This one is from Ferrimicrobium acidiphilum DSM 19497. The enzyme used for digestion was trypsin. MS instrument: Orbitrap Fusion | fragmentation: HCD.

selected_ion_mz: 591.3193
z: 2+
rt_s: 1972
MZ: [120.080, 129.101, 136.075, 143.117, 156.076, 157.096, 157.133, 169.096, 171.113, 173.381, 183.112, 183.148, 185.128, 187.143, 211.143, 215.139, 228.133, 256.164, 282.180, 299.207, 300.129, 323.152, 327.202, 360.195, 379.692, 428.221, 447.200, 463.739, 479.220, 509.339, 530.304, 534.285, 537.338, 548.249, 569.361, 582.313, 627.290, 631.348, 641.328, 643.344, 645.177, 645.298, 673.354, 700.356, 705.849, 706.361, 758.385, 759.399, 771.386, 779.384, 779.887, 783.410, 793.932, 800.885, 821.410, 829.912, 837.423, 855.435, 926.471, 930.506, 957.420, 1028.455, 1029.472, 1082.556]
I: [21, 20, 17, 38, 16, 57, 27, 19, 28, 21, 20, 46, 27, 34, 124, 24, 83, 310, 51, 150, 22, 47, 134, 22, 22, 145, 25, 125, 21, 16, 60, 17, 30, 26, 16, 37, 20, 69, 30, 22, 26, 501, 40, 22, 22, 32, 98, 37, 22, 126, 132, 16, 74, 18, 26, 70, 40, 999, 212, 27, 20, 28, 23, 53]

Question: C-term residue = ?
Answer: The residue is histidine (H).

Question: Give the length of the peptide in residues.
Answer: Peptide length = 12 residues.

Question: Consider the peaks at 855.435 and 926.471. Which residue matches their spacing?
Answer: A difference of 71.036 is observed; it matches alanine (A), residue mass 71.037.

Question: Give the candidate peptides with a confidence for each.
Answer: VGVAPLPTFSGH
Estimated confidence: confident, 99%

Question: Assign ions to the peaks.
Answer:
immonium F	120.080
a2	129.101
internal VA-CO	143.117
y1	156.076
b2	157.096
internal AP	169.096
internal VA	171.113
internal PL-CO	183.148
internal PL	211.143
internal GVA	228.133
b3	256.164
internal APL	282.180
a4	299.207
y3	300.129
y6++	323.152
b4	327.202
y7++	379.692
y8++	428.221
y4	447.200
y9++	463.739
a6	509.339
b6	537.338
y5	548.249
parent-H2O++	582.313
y6-H2O	627.290
internal PLPTFS	643.344
y6	645.298
y7	758.385
y8-H2O	837.423
y8	855.435
y9	926.471
y11	1082.556